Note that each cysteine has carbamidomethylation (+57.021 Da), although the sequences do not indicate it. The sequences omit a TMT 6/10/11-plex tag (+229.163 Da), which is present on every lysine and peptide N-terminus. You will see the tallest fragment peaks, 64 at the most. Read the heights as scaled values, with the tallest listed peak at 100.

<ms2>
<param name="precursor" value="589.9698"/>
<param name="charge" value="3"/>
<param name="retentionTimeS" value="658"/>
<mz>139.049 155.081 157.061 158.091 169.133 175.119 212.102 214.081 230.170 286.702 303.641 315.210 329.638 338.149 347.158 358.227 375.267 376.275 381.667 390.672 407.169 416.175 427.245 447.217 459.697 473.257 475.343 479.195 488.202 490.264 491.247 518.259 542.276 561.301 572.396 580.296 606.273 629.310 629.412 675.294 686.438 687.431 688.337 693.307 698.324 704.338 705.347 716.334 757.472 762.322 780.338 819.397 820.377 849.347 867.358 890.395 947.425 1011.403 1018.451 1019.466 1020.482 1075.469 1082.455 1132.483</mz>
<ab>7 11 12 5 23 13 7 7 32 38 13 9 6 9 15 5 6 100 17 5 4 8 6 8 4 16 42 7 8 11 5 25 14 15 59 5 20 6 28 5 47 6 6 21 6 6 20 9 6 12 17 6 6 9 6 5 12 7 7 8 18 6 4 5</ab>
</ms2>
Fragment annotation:
mz,ion
376.275,y1
475.343,y2
572.396,y3
286.702,y3++
629.412,y4
315.210,y4++
686.438,y5
757.472,y6
491.247,b2
606.273,b3
693.307,b4
780.338,b5
1082.455,b9
542.276,b3-CH4SO
629.310,b4-CH4SO
675.294,b4-H2O
762.322,b5-H2O
947.425,b8-CH4SO
155.081,GP internal
212.102,GGP internal
230.170,tag ion
Matches: {"M[Oxidation]NDSSSSGAGGPVK": "99%"}
Modified residues: oxidation on M1
Monoisotopic mass: 1766.8875 Da
Cleavages seen: 10 of 13
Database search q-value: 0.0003
Neutral mass: 1766.888 Da

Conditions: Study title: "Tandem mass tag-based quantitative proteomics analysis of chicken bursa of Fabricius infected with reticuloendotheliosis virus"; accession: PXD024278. Source organism: Gallus gallus. The proteins had been digested by trypsin. Instrument used: Q Exactive Plus. Fragmentation used: HCD.